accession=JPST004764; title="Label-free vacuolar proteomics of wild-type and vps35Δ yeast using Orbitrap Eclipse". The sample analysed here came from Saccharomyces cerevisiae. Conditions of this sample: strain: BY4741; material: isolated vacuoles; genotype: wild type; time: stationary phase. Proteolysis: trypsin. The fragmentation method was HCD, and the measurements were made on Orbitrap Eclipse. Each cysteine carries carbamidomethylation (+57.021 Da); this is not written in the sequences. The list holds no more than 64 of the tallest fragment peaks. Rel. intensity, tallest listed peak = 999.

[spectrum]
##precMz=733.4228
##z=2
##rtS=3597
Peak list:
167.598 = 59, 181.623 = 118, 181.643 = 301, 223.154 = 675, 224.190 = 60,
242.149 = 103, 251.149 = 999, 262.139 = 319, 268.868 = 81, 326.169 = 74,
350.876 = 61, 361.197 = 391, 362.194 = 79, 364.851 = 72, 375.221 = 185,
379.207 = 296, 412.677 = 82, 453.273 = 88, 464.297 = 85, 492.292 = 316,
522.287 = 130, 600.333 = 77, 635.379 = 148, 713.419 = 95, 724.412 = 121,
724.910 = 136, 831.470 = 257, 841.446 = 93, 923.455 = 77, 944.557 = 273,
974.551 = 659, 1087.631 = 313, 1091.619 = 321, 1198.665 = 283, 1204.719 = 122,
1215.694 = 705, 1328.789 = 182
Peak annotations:
- 262.139: y2
- 375.221: y3
- 522.287: y4
- 635.379: y5
- 974.551: y8
- 1087.631: y9
- 1215.694: y10
- 1328.789: y11
- 251.149: b2
- 379.207: b3
- 492.292: b4
- 831.470: b7
- 944.557: b8
- 1091.619: b9
- 1204.719: b10
- 1198.665: y10-17
- 361.197: b3-18
- 223.154: a2
- 464.297: a4
- 724.412: precursor-18(2+)
- 724.910: precursor-17(2+)
- 242.149: internal-LQ
- 453.273: internal-LPLE
- 600.333: internal-PLELF
- 713.419: internal-PLELFI
Peptide matches:
1. HLQLPLELFIDK, confident, 99%
Modifications: none; Molecular formula: C70H112N16O18; Mass error: -2.0 ppm; Explained intensity: 86%; Backbone bonds with an ion: 8 of 11; From protein: Protein PBN1 (PBN1, P25580); Position in protein: 250-261; Residues whose order the peaks leave open: P5-E7, D11-K12